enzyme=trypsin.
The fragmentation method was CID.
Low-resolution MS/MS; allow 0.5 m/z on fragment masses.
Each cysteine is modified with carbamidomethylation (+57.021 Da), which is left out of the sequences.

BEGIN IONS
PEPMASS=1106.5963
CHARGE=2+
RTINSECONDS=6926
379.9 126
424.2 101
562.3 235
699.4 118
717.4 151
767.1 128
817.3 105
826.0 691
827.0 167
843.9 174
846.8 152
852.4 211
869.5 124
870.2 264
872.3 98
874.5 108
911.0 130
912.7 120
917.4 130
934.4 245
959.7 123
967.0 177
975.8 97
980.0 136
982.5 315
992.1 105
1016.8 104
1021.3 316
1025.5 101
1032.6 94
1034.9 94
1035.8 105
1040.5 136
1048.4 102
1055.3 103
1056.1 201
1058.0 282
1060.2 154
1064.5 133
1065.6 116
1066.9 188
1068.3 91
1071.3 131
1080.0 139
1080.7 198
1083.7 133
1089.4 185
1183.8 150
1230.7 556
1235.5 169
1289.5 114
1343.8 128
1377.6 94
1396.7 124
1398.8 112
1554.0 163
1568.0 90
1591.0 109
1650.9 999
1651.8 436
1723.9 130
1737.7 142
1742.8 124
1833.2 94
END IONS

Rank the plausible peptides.
1. FDEGLPPILTALEVLDNSIR (99%)

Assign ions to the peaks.
562.3 (b5) | 699.4 (y6-H2O) | 717.4 (y6) | 826.0 (y15 2+) | 869.5 (b8) | 911.0 (y17 2+) | 975.8 (y18 2+) | 982.5 (b9) | 1083.7 (b10) | 1230.7 (y11) | 1343.8 (y12) | 1396.7 (b13) | 1554.0 (y14) | 1591.0 (b15-H2O) | 1650.9 (y15) | 1651.8 (y15 M+1) | 1723.9 (b16)